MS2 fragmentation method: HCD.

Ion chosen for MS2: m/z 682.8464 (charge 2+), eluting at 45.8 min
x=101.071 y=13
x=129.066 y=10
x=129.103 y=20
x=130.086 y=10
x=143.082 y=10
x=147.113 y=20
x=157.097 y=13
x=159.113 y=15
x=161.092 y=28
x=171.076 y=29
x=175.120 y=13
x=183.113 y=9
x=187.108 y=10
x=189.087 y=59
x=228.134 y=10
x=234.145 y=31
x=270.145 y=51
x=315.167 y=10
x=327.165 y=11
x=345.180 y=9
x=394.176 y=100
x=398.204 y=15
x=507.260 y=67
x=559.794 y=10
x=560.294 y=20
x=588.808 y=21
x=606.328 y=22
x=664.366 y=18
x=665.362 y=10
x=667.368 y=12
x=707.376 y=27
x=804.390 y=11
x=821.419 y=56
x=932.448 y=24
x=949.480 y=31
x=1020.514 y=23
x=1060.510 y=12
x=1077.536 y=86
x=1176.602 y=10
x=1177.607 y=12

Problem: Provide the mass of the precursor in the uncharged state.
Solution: That works out to 1363.678 Da: (m/z − 1.00728) × 2.

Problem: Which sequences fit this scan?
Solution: TSVGAQNTVIC(cam)SK (prob. 0.99)

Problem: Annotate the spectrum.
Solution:
y1: 147.11
y2: 234.15
y3: 394.18
y4: 507.26
y5: 606.33
y6: 707.38
y7: 821.42
y8: 949.48
y9: 1020.51
y10: 1077.54
y11: 1176.60
y11++: 588.81
b2: 189.09
b4: 345.18
y1-H2O: 129.10
y1-NH3: 130.09
y7-NH3: 804.39
y8-NH3: 932.45
y10-NH3: 1060.51
b2-H2O: 171.08
b3-H2O: 270.15
b4-H2O: 327.17
b5-H2O: 398.20
a2: 161.09
internal GA: 129.07
internal VG: 157.10
internal SV-CO: 159.11
internal SV: 187.11
internal VGA: 228.13
internal NTV: 315.17
Imm-Q: 101.07
y11 isotope: 1177.61